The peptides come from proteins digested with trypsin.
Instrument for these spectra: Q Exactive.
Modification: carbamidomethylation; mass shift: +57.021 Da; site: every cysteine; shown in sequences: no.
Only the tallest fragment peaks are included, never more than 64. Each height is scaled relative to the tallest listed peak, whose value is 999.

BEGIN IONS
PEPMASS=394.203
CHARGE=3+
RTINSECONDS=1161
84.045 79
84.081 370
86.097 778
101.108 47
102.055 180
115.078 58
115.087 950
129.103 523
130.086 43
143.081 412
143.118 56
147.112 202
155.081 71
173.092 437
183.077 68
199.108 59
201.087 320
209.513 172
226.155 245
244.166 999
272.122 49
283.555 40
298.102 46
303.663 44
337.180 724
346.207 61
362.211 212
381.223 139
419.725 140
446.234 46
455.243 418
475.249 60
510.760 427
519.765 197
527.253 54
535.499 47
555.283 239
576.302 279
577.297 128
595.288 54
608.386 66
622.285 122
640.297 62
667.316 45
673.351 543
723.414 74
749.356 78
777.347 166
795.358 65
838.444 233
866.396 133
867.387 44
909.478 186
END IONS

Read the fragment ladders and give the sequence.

The precursor at m/z 394.203, charge 3+, has a neutral mass of 1179.587 Da.

For the y series, read from the C-terminus and start from water plus a proton (19.018):
y1 147.112: +128.094 = K
y2 244.166: +97.054 = P
y3 381.223: +137.057 = H
y5 608.386: +227.163 = a gap consistent with K + V
y6 723.414: +115.028 = D
y7 838.444: +115.030 = D
y8 909.478: +71.034 = A
Intact peptide (MH+) less the final y ion: 271.12 = a gap consistent with D + R

b fragments, read from the N-terminus, starting with one proton (1.007):
b2 143.081: +142.074 = a gap consistent with A + A
b3 272.122: +129.041 = E

Sequence with mass gaps: (142.074 Da)EADD(227.163 Da)HPK.

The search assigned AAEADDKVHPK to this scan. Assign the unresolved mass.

AA weighs 142.074, for the gap of 142.074.
KV weighs 227.163, for the gap of 227.163.
Whole peptide: calculated 1179.588 Da, measured 1179.587.

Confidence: 99%
Fragment annotation:
147.112: y1
244.166: y2
381.223: y3
608.386: y5
723.414: y6
362.211: y6++
838.444: y7
419.725: y7++
909.478: y8
455.243: y8++
519.765: y9++
555.283: y10++
143.081: b2
272.122: b3
129.103: y1-H2O
130.086: y1-NH3
226.155: y2-H2O
446.234: y8-H2O++
510.760: y9-H2O++
115.087: a2
173.092: AE-CO internal
183.077: AE-H2O internal
201.087: AE internal
84.045: E-H2O immonium
84.081: K-NH3 immonium
101.108: K immonium
102.055: E immonium
Probable co-eluting peptide: IPTEAQK, charge 2, m/z 393.72; its peaks: y3 346.207, y4 475.249, y5 576.302, y6 673.351